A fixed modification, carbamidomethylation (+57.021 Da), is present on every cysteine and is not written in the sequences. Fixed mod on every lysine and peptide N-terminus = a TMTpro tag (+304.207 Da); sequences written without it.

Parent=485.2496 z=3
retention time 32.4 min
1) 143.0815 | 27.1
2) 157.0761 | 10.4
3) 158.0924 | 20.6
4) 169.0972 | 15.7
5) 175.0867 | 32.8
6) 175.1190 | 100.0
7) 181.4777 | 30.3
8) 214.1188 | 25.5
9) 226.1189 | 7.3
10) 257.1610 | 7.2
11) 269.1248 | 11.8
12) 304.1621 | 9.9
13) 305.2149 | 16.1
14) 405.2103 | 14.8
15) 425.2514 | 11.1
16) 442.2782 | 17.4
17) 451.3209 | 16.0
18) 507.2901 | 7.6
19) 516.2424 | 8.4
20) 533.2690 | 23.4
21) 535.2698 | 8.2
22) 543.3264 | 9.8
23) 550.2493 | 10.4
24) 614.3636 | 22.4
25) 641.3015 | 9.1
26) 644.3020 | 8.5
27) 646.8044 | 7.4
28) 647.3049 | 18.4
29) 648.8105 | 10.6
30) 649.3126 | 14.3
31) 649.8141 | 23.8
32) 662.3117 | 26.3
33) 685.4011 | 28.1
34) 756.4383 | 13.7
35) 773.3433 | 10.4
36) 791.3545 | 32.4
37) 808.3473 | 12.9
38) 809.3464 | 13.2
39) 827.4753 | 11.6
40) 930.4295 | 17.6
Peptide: W(+15.99)REEQTER (prob. 90%)
Molecular formula: C55[13C]7H97N17[15N]2O21
Source protein: Clathrin light chain A (Clta, O08585)
Residues the ladder does not order: none
Annotation:
175.1190  y(1)
304.1621  y(2)
405.2103  y(3)
533.2690  y(4)
662.3117  y(5)
791.3545  y(6)
507.2901  b(1)
158.0924  y(1)-NH3
516.2424  y(4)-NH3
644.3020  y(5)-H2O
773.3433  y(6)-H2O
930.4295  y(7)-NH3
305.2149  intact tag

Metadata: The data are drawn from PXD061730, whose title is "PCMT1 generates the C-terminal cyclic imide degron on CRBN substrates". Species in the dataset: Homo sapiens and Mus musculus. The sample: run type: fraction series; material: hippocampus; tmt channels: wild type and Crbn knockout mice (4 each); fraction: 14. The digest was prepared with trypsin. The measurements used Orbitrap Eclipse as the mass spectrometer and HCD for fragmentation.